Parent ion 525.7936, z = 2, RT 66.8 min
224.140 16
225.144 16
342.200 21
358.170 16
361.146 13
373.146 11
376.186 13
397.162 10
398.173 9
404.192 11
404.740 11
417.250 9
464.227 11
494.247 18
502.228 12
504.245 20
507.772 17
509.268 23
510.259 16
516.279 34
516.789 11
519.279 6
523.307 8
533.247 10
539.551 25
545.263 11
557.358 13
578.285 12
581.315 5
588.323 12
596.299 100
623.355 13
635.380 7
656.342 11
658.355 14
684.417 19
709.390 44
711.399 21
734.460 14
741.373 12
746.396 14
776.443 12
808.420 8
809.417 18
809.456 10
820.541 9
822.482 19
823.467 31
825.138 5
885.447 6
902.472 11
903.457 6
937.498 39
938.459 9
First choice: LDLISGFSAK (near certain, 99%)
Monoisotopic mass: 1049.5757 Da
Error: -2.9 ppm
Matched intensity: 33%
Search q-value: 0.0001
Observed mass: 1049.573 Da
Order not shown by the fragments: G6-F7, S8-K10
Fragment matches: 509.27 [y5]; 596.30 [y6]; 709.39 [y7]; 822.48 [y8]; 937.50 [y9]; 342.20 [b3]; 746.40 [b7]; 578.29 [y6-H2O]; 581.32 [b6-H2O]; 516.79 [precursor-H2O²⁺]

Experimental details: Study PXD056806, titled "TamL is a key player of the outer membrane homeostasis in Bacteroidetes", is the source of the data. organism=Flavobacterium johnsoniae. Protein digestion was performed with trypsin. Instrument for these spectra: timsTOF Pro.